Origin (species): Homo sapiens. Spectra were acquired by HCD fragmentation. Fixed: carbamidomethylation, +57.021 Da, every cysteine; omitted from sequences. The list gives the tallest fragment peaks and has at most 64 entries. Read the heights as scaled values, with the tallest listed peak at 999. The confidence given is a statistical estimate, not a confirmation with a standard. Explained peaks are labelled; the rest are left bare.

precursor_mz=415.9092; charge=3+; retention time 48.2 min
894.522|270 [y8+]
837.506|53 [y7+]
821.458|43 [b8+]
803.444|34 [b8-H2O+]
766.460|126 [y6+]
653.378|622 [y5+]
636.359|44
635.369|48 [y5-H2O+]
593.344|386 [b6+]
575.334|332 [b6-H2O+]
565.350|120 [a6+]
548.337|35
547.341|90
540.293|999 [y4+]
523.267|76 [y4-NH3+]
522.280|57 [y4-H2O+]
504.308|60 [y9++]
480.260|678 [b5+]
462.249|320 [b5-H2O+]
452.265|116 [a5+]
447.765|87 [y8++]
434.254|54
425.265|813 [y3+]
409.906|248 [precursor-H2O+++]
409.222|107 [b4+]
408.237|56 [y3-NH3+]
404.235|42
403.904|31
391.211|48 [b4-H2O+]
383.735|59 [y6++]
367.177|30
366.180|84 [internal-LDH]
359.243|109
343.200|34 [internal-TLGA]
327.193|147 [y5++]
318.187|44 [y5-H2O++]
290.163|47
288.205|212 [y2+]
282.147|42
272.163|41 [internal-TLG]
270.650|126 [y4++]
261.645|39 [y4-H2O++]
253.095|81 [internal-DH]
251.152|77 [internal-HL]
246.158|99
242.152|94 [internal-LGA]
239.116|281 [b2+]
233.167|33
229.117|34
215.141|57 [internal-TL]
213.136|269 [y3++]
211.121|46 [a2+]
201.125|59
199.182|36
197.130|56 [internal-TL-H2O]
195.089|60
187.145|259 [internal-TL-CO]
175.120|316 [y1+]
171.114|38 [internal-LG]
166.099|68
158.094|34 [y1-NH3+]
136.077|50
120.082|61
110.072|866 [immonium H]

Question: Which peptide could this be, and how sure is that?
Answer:
  HTLGALLDHLR (99%)

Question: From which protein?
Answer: Transferrin receptor protein 2 (TFR2, Q9UP52), residues 739 to 749.